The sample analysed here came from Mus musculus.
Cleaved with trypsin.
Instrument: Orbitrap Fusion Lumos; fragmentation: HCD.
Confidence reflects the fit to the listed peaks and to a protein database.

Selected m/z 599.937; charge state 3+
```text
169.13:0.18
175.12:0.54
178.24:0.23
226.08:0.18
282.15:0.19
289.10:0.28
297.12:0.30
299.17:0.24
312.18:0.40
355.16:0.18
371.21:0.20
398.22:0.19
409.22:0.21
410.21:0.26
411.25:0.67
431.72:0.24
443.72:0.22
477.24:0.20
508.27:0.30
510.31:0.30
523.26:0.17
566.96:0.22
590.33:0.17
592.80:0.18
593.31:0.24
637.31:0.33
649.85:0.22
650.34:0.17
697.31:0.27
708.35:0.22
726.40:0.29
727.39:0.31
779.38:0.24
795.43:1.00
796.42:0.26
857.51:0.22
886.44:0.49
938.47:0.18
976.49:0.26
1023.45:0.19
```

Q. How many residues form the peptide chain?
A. 14 amino acid residues.

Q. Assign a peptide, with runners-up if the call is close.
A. QGLQC[Carbamidomethyl]QVC[Carbamidomethyl]S[Phospho]FVVHR, 99%

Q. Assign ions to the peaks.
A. {"y1+": 175.12, "b3-NH3+": 282.15, "b3+": 299.17, "y2+": 312.18, "b4-H2O+": 409.22, "b4-NH3+": 410.21, "y3+": 411.25, "y7-H3PO4++": 443.72, "y4+": 510.31, "y10-H3PO4++": 637.31, "b6-H2O+": 697.31, "y6-H3PO4+": 726.40, "y7-H3PO4+": 886.44}

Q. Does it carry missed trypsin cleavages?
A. None were missed.

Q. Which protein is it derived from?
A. Protein kinase C gamma type (Prkcg, P63318), residues 62 to 75.

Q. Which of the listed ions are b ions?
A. b3.